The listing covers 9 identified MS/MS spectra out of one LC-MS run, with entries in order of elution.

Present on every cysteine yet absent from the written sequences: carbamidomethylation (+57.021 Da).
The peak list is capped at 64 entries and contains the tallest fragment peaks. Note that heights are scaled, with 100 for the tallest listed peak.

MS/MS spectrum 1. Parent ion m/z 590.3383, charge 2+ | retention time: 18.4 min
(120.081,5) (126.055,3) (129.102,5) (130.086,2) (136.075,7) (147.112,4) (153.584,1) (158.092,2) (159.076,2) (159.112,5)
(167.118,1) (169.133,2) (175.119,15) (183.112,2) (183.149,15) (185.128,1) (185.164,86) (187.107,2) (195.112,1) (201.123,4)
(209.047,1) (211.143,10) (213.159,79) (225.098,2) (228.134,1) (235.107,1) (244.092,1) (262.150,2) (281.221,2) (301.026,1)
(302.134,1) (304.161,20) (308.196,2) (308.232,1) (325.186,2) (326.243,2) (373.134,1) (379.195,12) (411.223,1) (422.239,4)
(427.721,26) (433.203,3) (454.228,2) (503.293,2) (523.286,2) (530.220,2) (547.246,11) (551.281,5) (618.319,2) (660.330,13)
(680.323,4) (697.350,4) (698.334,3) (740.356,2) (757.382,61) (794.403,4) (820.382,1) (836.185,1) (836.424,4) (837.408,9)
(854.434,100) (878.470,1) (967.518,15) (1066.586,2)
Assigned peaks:
| m/z | ion |
|---|---|
| 175.119 | y1 |
| 304.161 | y2 |
| 433.203 | y3 |
| 547.246 | y4 |
| 660.330 | y5 |
| 757.382 | y6 |
| 379.195 | y6^2+ |
| 854.434 | y7 |
| 427.721 | y7^2+ |
| 967.518 | y8 |
| 1066.586 | y9 |
| 213.159 | b2 |
| 326.243 | b3 |
| 158.092 | y1-NH3 |
| 530.220 | y4-NH3 |
| 740.356 | y6-NH3 |
| 836.424 | y7-H2O |
| 837.408 | y7-NH3 |
| 308.232 | b3-H2O |
| 185.164 | a2 |
| 167.118 | internal-PP-CO |
| 183.149 | internal-IP-CO |
| 195.112 | internal-PP |
| 211.143 | internal-IP |
| 228.134 | internal-LN |
| 244.092 | internal-NE |
| 308.196 | internal-IPP |
| 325.186 | internal-PLN |
| 373.134 | internal-NEE |
| 422.239 | internal-PPLN |
| 454.228 | internal-PLNE |
| 551.281 | internal-PPLNE |
| 680.323 | internal-PPLNEE |
Top hit: IVIPPLNEER
How sure: 99%
Next best: none
Matched intensity: 87%
Organism: Kuenenia stuttgartiensis
Measured neutral mass: 1178.662 Da

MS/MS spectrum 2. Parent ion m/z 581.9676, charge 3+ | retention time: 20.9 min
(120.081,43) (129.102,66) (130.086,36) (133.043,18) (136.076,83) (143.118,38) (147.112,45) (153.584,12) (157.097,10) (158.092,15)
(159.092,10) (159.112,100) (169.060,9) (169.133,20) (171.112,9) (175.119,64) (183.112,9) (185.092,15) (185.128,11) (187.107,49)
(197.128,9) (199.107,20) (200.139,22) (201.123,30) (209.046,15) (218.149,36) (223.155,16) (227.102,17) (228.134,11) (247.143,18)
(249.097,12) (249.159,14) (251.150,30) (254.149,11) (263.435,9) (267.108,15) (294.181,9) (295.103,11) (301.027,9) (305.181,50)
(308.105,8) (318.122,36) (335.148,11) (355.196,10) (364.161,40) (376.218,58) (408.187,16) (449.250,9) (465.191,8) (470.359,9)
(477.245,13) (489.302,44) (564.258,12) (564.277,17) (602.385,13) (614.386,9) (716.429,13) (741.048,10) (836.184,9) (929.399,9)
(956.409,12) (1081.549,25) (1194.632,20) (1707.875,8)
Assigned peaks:
| m/z | ion |
|---|---|
| 147.112 | y1 |
| 218.149 | y2 |
| 305.181 | y3 |
| 376.218 | y4 |
| 489.302 | y5 |
| 602.385 | y6 |
| 716.429 | y7 |
| 1081.549 | y10 |
| 1194.632 | y11 |
| 187.107 | b2 |
| 129.102 | y1-H2O |
| 130.086 | y1-NH3 |
| 200.139 | y2-H2O |
| 201.123 | y2-NH3 |
| 159.112 | a2 |
| 157.097 | internal-SP-CO |
| 185.092 | internal-SP |
| 185.128 | internal-LA |
| 199.107 | internal-PE-CO |
| 223.155 | internal-HL-CO |
| 227.102 | internal-PE |
| 228.134 | internal-NL |
| 249.097 | internal-EH-H2O |
| 251.150 | internal-HL |
| 267.108 | internal-EH |
| 364.161 | internal-PEH |
| 477.245 | internal-PEHL |
| 564.277 | internal-PEHLS |
| 136.076 | Imm-Y |
Top hit: VSPEHLSYDNLLASAK
How sure: 99%
Next best: none
Matched intensity: 63%
Measured neutral mass: 1742.881 Da

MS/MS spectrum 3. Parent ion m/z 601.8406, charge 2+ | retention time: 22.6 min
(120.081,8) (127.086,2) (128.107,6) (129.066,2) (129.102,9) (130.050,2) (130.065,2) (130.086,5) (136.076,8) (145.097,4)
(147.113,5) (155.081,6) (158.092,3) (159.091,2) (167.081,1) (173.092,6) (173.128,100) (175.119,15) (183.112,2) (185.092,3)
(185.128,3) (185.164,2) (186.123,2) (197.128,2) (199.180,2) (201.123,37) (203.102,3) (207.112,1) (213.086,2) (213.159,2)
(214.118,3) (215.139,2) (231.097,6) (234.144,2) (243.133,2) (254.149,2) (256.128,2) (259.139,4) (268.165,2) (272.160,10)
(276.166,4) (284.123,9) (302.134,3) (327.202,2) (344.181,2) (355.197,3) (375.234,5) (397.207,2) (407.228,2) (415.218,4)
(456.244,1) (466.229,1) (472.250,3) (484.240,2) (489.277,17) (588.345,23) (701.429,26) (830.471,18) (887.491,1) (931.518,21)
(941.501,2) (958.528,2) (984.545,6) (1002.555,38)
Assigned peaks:
| m/z | ion |
|---|---|
| 175.119 | y1 |
| 276.166 | y2 |
| 375.234 | y3 |
| 489.277 | y4 |
| 588.345 | y5 |
| 701.429 | y6 |
| 830.471 | y7 |
| 931.518 | y8 |
| 1002.555 | y9 |
| 201.123 | b2 |
| 272.160 | b3 |
| 158.092 | y1-NH3 |
| 259.139 | y2-NH3 |
| 472.250 | y4-NH3 |
| 407.228 | y7-NH3^2+ |
| 984.545 | y9-H2O |
| 183.112 | b2-H2O |
| 254.149 | b3-H2O |
| 355.197 | b4-H2O |
| 484.240 | b5-H2O |
| 173.128 | a2 |
| 145.097 | internal-AT-CO |
| 155.081 | internal-AT-H2O |
| 173.092 | internal-AT |
| 185.128 | internal-IA |
| 185.164 | internal-LV-CO |
| 186.123 | internal-VN-CO |
| 203.102 | internal-TE-CO |
| 213.086 | internal-TE-H2O |
| 213.159 | internal-LV |
| 214.118 | internal-VN |
| 215.139 | internal-EL-CO |
| 231.097 | internal-TE |
| 243.133 | internal-EL |
| 284.123 | internal-ATE-H2O |
| 302.134 | internal-ATE |
| 327.202 | internal-LVN |
| 344.181 | internal-TEL |
| 415.218 | internal-IATE |
| 456.244 | internal-ELVN |
Top hit: SIATELVNVTR
How sure: 99%
Next best: none
Matched intensity: 85%
Organism: Kuenenia stuttgartiensis
Measured neutral mass: 1201.667 Da

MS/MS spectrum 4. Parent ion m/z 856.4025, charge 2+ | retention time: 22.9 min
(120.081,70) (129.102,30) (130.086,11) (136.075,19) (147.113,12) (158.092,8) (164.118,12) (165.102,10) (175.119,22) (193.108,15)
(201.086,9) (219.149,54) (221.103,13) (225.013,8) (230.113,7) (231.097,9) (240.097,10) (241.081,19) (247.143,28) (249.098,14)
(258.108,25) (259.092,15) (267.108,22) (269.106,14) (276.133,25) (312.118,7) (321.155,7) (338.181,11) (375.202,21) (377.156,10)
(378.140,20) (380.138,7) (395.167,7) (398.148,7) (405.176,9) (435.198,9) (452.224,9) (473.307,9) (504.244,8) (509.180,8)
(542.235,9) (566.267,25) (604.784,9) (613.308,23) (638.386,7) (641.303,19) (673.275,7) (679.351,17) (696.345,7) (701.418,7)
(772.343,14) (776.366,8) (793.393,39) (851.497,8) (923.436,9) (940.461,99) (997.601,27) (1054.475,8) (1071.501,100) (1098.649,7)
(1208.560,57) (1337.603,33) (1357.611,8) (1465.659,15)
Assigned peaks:
| m/z | ion |
|---|---|
| 175.119 | y1 |
| 338.181 | y2 |
| 452.224 | y3 |
| 566.267 | y4 |
| 679.351 | y5 |
| 793.393 | y6 |
| 940.461 | y7 |
| 1071.501 | y8 |
| 1208.560 | y9 |
| 604.784 | y9^2+ |
| 1337.603 | y10 |
| 1465.659 | y11 |
| 247.143 | b2 |
| 375.202 | b3 |
| 504.244 | b4 |
| 641.303 | b5 |
| 772.343 | b6 |
| 158.092 | y1-NH3 |
| 321.155 | y2-NH3 |
| 435.198 | y3-NH3 |
| 776.366 | y6-NH3 |
| 923.436 | y7-NH3 |
| 1054.475 | y8-NH3 |
| 219.149 | a2 |
| 613.308 | a5 |
| 230.113 | internal-QE-CO |
| 240.097 | internal-QE-H2O |
| 249.098 | internal-EH-H2O |
| 258.108 | internal-QE |
| 267.108 | internal-EH |
| 269.106 | internal-HM |
| 276.133 | internal-FQ |
| 377.156 | internal-QEH-H2O |
| 380.138 | internal-EHM-H2O |
| 395.167 | internal-QEH |
| 398.148 | internal-EHM |
| 405.176 | internal-FQE |
| 542.235 | internal-FQEH |
| 120.081 | Imm-F |
| 136.075 | Imm-Y |
Top hit: VFQEHMFNLNNYR
How sure: 99%
Next best: none
Matched intensity: 76%
Organism: Kuenenia stuttgartiensis
Measured neutral mass: 1710.790 Da

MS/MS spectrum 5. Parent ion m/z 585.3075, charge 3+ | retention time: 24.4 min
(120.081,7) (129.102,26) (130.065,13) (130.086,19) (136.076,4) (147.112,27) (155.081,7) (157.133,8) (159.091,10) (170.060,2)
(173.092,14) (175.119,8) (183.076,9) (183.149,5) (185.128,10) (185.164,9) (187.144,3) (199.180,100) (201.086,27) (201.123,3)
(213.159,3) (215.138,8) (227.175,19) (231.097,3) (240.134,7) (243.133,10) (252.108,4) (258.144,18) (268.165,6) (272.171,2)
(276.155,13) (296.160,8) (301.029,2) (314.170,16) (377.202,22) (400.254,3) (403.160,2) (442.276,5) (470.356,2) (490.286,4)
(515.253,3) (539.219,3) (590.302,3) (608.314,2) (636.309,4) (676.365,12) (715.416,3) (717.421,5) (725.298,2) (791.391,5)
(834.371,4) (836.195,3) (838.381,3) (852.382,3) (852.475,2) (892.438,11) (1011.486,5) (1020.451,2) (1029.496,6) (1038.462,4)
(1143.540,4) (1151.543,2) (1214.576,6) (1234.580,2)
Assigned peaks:
| m/z | ion |
|---|---|
| 147.112 | y1 |
| 276.155 | y2 |
| 377.202 | y3 |
| 490.286 | y4 |
| 676.365 | y5 |
| 791.391 | y6 |
| 892.438 | y7 |
| 1029.496 | y8 |
| 515.253 | y8^2+ |
| 1143.540 | y9 |
| 1214.576 | y10 |
| 227.175 | b2 |
| 129.102 | y1-H2O |
| 130.086 | y1-NH3 |
| 258.144 | y2-H2O |
| 1011.486 | y8-H2O |
| 199.180 | a2 |
| 157.133 | internal-AL-CO |
| 173.092 | internal-EA-CO |
| 183.076 | internal-EA-H2O |
| 185.128 | internal-AL |
| 187.144 | internal-LT-CO |
| 201.086 | internal-EA |
| 215.138 | internal-LT |
| 231.097 | internal-TE |
| 243.133 | internal-IE |
| 252.108 | internal-NH |
| 296.160 | internal-IEA-H2O |
| 314.170 | internal-IEA |
| 403.160 | internal-TDW |
| 159.091 | Imm-W |
Top hit: LIEALANHTDWLTEK
How sure: 99%
Next best: none
Matched intensity: 76%
Organism: Kuenenia stuttgartiensis
Measured neutral mass: 1752.901 Da

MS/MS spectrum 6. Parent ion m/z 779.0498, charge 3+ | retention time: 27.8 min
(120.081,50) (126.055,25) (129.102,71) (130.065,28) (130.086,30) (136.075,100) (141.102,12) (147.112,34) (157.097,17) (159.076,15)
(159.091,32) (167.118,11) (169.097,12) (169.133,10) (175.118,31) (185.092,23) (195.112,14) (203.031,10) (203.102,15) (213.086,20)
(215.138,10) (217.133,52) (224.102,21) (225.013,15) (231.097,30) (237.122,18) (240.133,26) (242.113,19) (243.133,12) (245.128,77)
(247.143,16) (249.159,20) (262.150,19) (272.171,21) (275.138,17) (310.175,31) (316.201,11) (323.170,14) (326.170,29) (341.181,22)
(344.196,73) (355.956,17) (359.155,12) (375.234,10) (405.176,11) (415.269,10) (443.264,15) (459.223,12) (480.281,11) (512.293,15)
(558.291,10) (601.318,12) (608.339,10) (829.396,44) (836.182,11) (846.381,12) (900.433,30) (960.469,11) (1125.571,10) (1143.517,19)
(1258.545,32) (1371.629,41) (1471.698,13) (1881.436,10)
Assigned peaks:
| m/z | ion |
|---|---|
| 175.118 | y1 |
| 262.150 | y2 |
| 375.234 | y3 |
| 512.293 | y4 |
| 829.396 | y7 |
| 900.433 | y8 |
| 1143.517 | y10 |
| 1258.545 | y11 |
| 1371.629 | y12 |
| 157.097 | b2 |
| 240.133 | b3-H2O |
| 341.181 | b4-H2O |
| 129.102 | a2 |
| 159.076 | internal-GT |
| 185.092 | internal-TT-H2O |
| 203.102 | internal-TT |
| 217.133 | internal-PF-CO |
| 245.128 | internal-PF |
| 247.143 | internal-FV |
| 344.196 | internal-PFV |
| 443.264 | internal-PFVV |
| 120.081 | Imm-F |
| 136.075 | Imm-Y |
Top hit: VGTTYPFVVLDNEAGMEHLSR
How sure: 99%
Next best: none
Matched intensity: 55%
Measured neutral mass: 2334.128 Da

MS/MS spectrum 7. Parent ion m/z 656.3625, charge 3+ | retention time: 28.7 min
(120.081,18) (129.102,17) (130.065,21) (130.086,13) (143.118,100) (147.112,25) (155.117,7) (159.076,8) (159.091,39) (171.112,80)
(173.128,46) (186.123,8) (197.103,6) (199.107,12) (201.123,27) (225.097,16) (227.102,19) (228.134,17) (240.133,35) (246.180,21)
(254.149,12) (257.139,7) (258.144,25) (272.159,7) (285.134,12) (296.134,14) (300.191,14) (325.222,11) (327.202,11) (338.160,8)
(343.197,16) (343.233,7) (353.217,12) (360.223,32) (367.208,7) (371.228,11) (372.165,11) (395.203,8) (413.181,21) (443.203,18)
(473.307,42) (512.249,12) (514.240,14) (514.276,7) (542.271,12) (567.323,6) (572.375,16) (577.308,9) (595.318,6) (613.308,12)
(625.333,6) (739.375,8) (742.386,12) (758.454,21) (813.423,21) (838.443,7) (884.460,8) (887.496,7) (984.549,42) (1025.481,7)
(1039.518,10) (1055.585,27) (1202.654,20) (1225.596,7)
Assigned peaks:
| m/z | ion |
|---|---|
| 147.112 | y1 |
| 246.180 | y2 |
| 360.223 | y3 |
| 473.307 | y4 |
| 572.375 | y5 |
| 758.454 | y6 |
| 887.496 | y7 |
| 984.549 | y8 |
| 1055.585 | y9 |
| 1202.654 | y10 |
| 171.112 | b2 |
| 258.144 | b3 |
| 371.228 | b4 |
| 129.102 | y1-H2O |
| 130.086 | y1-NH3 |
| 343.197 | y3-NH3 |
| 240.133 | b3-H2O |
| 353.217 | b4-H2O |
| 143.118 | a2 |
| 343.233 | a4 |
| 159.076 | internal-AS |
| 173.128 | internal-SI-CO |
| 197.103 | internal-SH-CO |
| 199.107 | internal-PE-CO |
| 201.123 | internal-SI |
| 225.097 | internal-SH |
| 227.102 | internal-PE |
| 228.134 | internal-LN |
| 254.149 | internal-ASI-H2O |
| 257.139 | internal-HF-CO |
| 272.159 | internal-ASI |
| 285.134 | internal-HF |
| 296.134 | internal-ASH |
| 300.191 | internal-SIV |
| 327.202 | internal-VLN |
| 372.165 | internal-SHF |
| 395.203 | internal-VASH |
| 413.181 | internal-PEW |
| 443.203 | internal-ASHF |
| 512.249 | internal-PEWV |
| 625.333 | internal-PEWVL |
| 739.375 | internal-PEWVLN |
| 120.081 | Imm-F |
| 159.091 | Imm-W |
Top hit: VASIVASHFAPEWVLNVK
How sure: 99%
Next best: none
Matched intensity: 82%
Organism: Kuenenia stuttgartiensis
Measured neutral mass: 1966.066 Da

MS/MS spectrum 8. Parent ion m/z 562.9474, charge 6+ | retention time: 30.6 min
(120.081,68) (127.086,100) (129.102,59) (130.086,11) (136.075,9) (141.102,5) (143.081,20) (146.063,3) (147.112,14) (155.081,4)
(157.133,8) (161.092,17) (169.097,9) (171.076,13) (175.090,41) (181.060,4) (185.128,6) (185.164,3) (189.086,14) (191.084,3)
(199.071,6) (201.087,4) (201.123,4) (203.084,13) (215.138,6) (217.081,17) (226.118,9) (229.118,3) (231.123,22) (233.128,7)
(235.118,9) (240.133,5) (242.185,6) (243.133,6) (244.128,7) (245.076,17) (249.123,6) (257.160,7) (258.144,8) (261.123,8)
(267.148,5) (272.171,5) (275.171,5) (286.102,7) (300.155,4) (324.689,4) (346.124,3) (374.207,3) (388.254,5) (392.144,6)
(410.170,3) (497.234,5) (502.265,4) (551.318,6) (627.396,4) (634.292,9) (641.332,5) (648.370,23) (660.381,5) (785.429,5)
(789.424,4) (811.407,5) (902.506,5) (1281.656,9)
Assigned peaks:
| m/z | ion |
|---|---|
| 147.112 | y1 |
| 275.171 | y2 |
| 388.254 | y3 |
| 551.318 | y4 |
| 648.370 | y5 |
| 324.689 | y5^2+ |
| 785.429 | y6 |
| 1281.656 | y11 |
| 641.332 | y11^2+ |
| 203.084 | b2 |
| 129.102 | y1-H2O |
| 130.086 | y1-NH3 |
| 257.160 | y2-H2O |
| 258.144 | y2-NH3 |
| 175.090 | a2 |
| 300.155 | internal-AEV |
| 346.124 | internal-TDE |
| 374.207 | internal-PYL |
| 392.144 | internal-DEF |
| 410.170 | internal-FFD |
| 497.234 | internal-PAVND |
| 502.265 | internal-PYLQ |
| 634.292 | internal-PAVNDH |
| 120.081 | Imm-F |
| 136.075 | Imm-Y |
Top hit: AMSTDEFFDKLEAEVLKHPAVNDHPYLQK
How sure: 90%
Next best: none
Matched intensity: 46%
Organism: Kuenenia stuttgartiensis
Measured neutral mass: 3371.641 Da

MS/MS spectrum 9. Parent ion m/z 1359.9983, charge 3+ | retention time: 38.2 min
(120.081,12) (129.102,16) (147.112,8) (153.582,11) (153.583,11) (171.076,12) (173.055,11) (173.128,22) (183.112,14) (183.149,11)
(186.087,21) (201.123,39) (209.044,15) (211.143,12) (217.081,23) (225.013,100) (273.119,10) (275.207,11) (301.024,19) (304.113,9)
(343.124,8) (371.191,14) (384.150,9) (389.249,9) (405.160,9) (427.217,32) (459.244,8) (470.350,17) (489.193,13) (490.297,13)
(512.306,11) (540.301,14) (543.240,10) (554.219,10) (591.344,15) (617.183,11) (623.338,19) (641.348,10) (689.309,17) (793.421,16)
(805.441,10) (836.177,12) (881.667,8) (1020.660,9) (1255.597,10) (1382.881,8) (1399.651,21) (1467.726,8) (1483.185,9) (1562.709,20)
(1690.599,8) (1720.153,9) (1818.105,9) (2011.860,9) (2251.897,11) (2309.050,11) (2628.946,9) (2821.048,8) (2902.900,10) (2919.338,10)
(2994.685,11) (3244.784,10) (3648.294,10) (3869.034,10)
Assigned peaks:
| m/z | ion |
|---|---|
| 147.112 | y1 |
| 275.207 | y2 |
| 389.249 | y3 |
| 490.297 | y4 |
| 591.344 | y5 |
| 793.421 | y7 |
| 1255.597 | y11 |
| 1399.651 | y13 |
| 1562.709 | y14 |
| 201.123 | b2 |
| 689.309 | b7 |
| 129.102 | y1-H2O |
| 183.112 | b2-H2O |
| 371.191 | b4-H2O |
| 543.240 | b6-H2O |
| 173.128 | a2 |
| 304.113 | internal-STD |
| 405.160 | internal-TSTD |
| 427.217 | internal-PLTD |
| 540.301 | internal-PLTDI |
| 641.348 | internal-PLTDIT |
| 120.081 | Imm-F |
Top hit: VTSTDGQPLTDITISIQTLTEETAYGSAFEDMATTNKK
How sure: 90%
Next best: none
Matched intensity: 38%
Organism: Kuenenia stuttgartiensis
Measured neutral mass: 4076.973 Da

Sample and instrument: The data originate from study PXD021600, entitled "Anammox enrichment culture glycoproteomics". Organisms in this study: Candidatus Kuenenia stuttgartensis and Candidatus Brocadia sapporoensis. Bead-beating lysis, TCA precipitation, reduction/alkylation, trypsin digestion, HLB desalting, optional ZIC glycopeptide enrichment or in-gel digestion; nanoLC C18 on Q Exactive Plus, DDA top10 (MS2 17K or 140K resolution). Experimental condition: material: enrichment culture biomass. Peptides were generated by digestion with trypsin. These are HCD spectra.